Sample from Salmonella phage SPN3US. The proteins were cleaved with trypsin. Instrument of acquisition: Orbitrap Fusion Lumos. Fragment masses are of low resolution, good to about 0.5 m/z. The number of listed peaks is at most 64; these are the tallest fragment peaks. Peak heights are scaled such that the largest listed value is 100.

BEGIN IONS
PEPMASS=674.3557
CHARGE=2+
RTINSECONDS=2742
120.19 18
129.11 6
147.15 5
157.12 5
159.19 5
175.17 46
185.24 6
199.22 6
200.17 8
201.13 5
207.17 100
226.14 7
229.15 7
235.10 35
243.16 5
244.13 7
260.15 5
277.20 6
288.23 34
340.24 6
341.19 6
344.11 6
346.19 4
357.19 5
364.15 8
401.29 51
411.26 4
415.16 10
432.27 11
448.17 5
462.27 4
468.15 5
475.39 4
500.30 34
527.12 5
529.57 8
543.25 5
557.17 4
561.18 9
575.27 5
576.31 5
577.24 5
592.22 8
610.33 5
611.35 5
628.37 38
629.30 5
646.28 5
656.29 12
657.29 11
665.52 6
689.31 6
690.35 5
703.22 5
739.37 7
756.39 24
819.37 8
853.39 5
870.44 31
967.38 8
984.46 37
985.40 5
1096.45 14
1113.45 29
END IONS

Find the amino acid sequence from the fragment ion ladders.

Neutral mass 1346.697 Da (precursor m/z 674.3557, 2+).

y ions, from the C-terminus, starting at water plus a proton (19.018):
y1 175.17: +156.15 = R
y2 288.23: +113.06 = L/I
y3 401.29: +113.06 = L/I
y4 500.30: +99.01 = V
y5 628.37: +128.07 = K/Q
y6 756.39: +128.02 = K/Q
y7 870.44: +114.05 = N
y8 984.46: +114.02 = N
y9 1113.45: +128.99 = E
From the last y ion to the whole peptide (MH+): 234.25 = possibly A + Y, or F + S, or H + P, or M(+15.99) + S

We read the b series from the N-terminus, starting from a proton (1.007):
b2 235.10: +234.09 = possibly A + Y, or F + S, or H + P, or M(+15.99) + S
b3 364.15: +129.05 = E
b5 592.22: +228.07 = possibly D + L/I, or E + V, or M + P, or N + N

Result: {234.09}ENN(K/Q)(K/Q)VLLR, incomplete where a mass is shown. Leu and Ile weigh the same, so both are written L.

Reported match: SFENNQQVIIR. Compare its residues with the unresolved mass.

Gap 234.09 -> SF (234.100)
Total: 1346.694 Da calculated, 1346.697 Da from the precursor.

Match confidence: 99%
Annotated peaks:
| m/z | ion |
|---|---|
| 175.17 | y1 |
| 288.23 | y2 |
| 401.29 | y3 |
| 500.30 | y4 |
| 628.37 | y5 |
| 756.39 | y6 |
| 870.44 | y7 |
| 984.46 | y8 |
| 1113.45 | y9 |
| 235.10 | b2 |
| 364.15 | b3 |
| 592.22 | b5 |
| 157.12 | y1-H2O |
| 739.37 | y6-NH3 |
| 853.39 | y7-NH3 |
| 1096.45 | y9-NH3 |
| 346.19 | b3-H2O |
| 575.27 | b5-NH3 |
| 703.22 | b6-NH3 |
| 207.17 | a2 |
| 120.19 | Imm-F |
| 629.30 | y5 isotope |
| 985.40 | y8 isotope |